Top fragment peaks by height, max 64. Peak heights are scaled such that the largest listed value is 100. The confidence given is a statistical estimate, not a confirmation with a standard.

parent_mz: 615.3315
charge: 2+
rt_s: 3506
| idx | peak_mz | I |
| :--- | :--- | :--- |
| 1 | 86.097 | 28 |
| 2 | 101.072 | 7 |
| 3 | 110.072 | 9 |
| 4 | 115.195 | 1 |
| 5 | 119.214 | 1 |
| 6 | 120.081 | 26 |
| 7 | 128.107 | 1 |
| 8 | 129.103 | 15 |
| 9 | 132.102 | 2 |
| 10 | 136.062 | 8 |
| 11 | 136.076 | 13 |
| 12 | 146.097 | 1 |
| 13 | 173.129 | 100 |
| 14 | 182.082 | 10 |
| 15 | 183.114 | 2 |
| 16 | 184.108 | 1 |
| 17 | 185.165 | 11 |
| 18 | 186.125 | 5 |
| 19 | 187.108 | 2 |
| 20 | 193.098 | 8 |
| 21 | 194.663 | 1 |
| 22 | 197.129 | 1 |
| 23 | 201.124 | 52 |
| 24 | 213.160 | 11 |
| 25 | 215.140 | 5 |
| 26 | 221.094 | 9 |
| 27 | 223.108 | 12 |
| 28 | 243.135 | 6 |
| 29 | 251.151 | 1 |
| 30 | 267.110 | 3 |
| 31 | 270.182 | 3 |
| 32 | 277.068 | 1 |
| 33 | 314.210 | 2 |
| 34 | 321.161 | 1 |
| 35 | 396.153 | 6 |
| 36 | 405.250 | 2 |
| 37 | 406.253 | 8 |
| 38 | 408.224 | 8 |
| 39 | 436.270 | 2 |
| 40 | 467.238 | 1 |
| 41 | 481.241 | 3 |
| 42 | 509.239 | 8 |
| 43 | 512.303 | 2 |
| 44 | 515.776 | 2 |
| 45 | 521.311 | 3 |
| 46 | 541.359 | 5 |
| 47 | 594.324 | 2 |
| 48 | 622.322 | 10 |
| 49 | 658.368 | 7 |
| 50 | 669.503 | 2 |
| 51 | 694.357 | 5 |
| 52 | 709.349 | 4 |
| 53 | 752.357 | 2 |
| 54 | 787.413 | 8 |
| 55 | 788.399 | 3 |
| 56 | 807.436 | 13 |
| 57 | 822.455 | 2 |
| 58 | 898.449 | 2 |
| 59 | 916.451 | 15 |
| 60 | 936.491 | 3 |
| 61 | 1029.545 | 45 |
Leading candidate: TVIEEHLGKFG (99%)
Modified residues: none
Cleavages seen: 7 of 10
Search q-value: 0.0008
Protein: Ribosomal protein uL30-like (RPL7L1, Q6DKI1)
Protein positions: 180-190
Taxon: Homo sapiens
Observed mass: 1228.648 Da
Fragment assignments: 223.11 (y2), 408.22 (y4), 521.31 (y5), 658.37 (y6), 787.41 (y7), 916.45 (y8), 1029.55 (y9), 201.12 (b2), 314.21 (b3), 709.35 (b6), 898.45 (y8-18), 183.11 (b2-18), 173.13 (a2), 185.17 (int. VI-28), 186.13 (int. GK), 213.16 (int. VI), 215.14 (int. IE-28), 243.14 (int. IE), 251.15 (int. HL), 267.11 (int. EH), 396.15 (int. EEH), 436.27 (int. HLGK), 509.24 (int. IEEH), 86.10 (immonium L/I), 110.07 (immonium H), 120.08 (immonium F)

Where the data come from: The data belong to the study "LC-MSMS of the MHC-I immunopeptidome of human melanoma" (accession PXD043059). The sample analysed here came from Homo sapiens. The sample: extract: MHC class I immunoprecipitated peptides. No enzymatic digestion preceded the measurement of these peptides. The measurements were made on orbitrap.